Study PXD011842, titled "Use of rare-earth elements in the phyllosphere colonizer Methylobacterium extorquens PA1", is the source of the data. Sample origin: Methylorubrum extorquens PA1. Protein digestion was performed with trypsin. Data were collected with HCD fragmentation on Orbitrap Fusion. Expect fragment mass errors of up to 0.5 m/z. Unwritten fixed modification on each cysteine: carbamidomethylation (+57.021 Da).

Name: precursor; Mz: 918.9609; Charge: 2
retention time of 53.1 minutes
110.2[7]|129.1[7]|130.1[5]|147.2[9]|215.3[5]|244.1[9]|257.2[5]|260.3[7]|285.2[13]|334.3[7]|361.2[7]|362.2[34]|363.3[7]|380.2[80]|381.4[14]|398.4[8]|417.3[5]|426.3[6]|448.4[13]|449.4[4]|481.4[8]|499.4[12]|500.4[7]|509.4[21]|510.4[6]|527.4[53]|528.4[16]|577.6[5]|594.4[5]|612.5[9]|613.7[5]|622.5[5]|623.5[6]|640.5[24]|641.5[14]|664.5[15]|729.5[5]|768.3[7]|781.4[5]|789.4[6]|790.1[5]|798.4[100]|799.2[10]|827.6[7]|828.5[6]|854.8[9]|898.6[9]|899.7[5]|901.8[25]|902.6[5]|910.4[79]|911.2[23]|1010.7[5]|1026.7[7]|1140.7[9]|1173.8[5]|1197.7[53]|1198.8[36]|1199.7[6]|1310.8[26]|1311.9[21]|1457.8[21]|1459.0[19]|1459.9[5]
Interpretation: EIHFIGNQAYSESTLK
Posterior probability: 0.99
Calculated mass: 1835.9054 Da | Mass error: +1.0 ppm | Explained intensity: 78% | Bonds covered: 15 of 15 | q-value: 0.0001 | Protein match: Outer membrane protein assembly factor BamA (bamA, A0A2N9ASX0) | Residues: 190-205 | Species: Methylorubrum extorquens | Observed mass: 1835.907 Da | Residues whose order the peaks leave open: none
Peak identities: {"imm H": 110.2, "y1": 147.2, "a2": 215.3, "y2": 260.3, "y3": 361.2, "b3-H2O": 362.2, "b3": 380.2, "b3 13C": 381.4, "y4": 448.4, "y4 13C": 449.4, "a4": 499.4, "b4-H2O": 509.4, "b4-H2O 13C": 510.4, "b4": 527.4, "b4 13C": 528.4, "y5": 577.6, "a5": 612.5, "b5-H2O": 622.5, "b5": 640.5, "y6": 664.5, "y13++": 729.5, "y14++": 798.4, "y7": 827.6, "y15++": 854.8, "y8": 898.6, "y8 13C": 899.7, "parent-H2O++": 910.4, "b9": 1010.7, "y9": 1026.7, "y10": 1140.7, "b10": 1173.8, "y11": 1197.7, "y11 13C": 1198.8, "y12": 1310.8, "y12 13C": 1311.9, "y13": 1457.8, "y13 13C": 1459.0}